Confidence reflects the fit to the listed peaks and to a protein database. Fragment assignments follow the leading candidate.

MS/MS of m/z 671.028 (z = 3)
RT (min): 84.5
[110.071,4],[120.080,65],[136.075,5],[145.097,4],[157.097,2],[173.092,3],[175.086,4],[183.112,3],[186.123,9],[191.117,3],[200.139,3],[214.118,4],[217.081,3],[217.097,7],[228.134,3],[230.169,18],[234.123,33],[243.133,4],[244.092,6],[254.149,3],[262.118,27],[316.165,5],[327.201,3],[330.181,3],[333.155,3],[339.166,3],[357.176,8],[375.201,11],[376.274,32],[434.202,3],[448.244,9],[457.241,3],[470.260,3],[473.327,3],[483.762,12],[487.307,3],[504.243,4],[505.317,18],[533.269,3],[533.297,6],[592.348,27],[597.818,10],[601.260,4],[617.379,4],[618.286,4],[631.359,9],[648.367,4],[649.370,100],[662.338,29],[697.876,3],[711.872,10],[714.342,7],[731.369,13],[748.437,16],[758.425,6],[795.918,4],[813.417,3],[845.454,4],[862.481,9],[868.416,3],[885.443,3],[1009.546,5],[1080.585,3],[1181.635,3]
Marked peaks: 649.370 = y4, 120.080 = Imm-F, 234.123 = a2, 376.274 = y1, 592.348 = y3, 262.118 = b2, 230.169 = cleaved tag, 505.317 = y2, 748.437 = y5, 731.369 = b6, 375.201 = b3, 631.359 = y4-H2O, 186.123 = internal NV-CO, 862.481 = y6, 357.176 = internal LEN, 714.342 = b6-NH3, 244.092 = internal EN, 1009.546 = y7, 845.454 = y6-NH3, 504.243 = b4, 601.260 = b5-NH3, 145.097 = internal TA-CO, 243.133 = internal LE, 618.286 = b5, 214.118 = internal NV, 228.134 = internal NL, 333.155 = internal AFN, 173.092 = internal TA, 339.166 = internal LEN-H2O, 1181.635 = y9, 470.260 = internal LENL, 200.139 = internal NL-CO, 434.202 = internal TAFN, 327.201 = internal NLV, 1080.585 = y8, 217.081 = internal SE, 487.307 = y2-H2O, 813.417 = b7-NH3, 157.097 = internal VG
Hits:
  NFLENLVTAFNVGSEK[TMT6plex] - very high, 99%
PTMs: a TMT 6/10/11-plex tag on K16
Calculated monoisotopic mass: 2010.0625 Da
Matched intensity: 77%
Protein: Collagen alpha-1(XIV) chain (Col14a1, Q80X19)
Taxon: Mus musculus

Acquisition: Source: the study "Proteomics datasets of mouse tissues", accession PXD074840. organism=Mus musculus. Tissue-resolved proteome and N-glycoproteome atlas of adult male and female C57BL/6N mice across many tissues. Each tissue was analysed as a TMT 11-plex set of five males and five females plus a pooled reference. Sample conditions: strain: C57BL/6N; sex: male and female mixed in TMT set. Protein cleavage by trypsin. Instrument: Orbitrap Exploris 240; fragmentation: HCD.